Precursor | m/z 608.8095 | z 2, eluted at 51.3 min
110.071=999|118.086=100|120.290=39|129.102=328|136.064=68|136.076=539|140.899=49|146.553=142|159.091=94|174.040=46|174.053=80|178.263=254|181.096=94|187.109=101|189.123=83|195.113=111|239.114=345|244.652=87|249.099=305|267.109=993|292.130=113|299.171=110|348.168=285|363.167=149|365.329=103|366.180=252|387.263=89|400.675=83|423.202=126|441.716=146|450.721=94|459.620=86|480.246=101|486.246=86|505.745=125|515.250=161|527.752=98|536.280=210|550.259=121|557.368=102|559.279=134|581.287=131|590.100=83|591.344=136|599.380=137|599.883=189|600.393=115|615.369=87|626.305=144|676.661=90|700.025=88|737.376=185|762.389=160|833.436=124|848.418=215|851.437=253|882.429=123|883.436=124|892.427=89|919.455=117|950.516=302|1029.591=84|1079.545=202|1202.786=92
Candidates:
1. HEVGWKYQAV (prob. 0.99)
Formula: C57H81N15O15
Monoisotopic mass: 1215.6037 Da
Mass error: +0.6 ppm
Share of listed intensity explained: 57%
Backbone bonds with an ion: 8 of 9
Source protein: Large ribosomal subunit protein uL13 (RPL13A, P40429)
Position in protein: 143-152
Residues the ladder does not order: W5-K6
Peak annotations: 118.086 y1, 189.123 y2, 480.246 y4, 851.437 y7, 950.516 y8, 1079.545 y9, 267.109 b2, 366.180 b3, 423.202 b4, 737.376 b6, 450.721 b7^2, 550.259 b9^2, 299.171 y3-18, 249.099 b2-18, 348.168 b3-18, 882.429 b7-18, 441.716 b7-18^2, 505.745 b8-18^2, 239.114 a2, 292.130 internal YQ, 363.167 internal YQA, 110.071 imm(H), 136.076 imm(Y), 159.091 imm(W), 883.436 b7-18 iso1

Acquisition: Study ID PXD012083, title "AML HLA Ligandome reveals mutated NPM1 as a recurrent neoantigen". Sample origin: Homo sapiens. Sample details: clinical group: acute myeloid leukemia; extract: HLA-bound peptides (immunoprecipitation). The workflow contained no protease digestion step. Fragmentation method: HCD.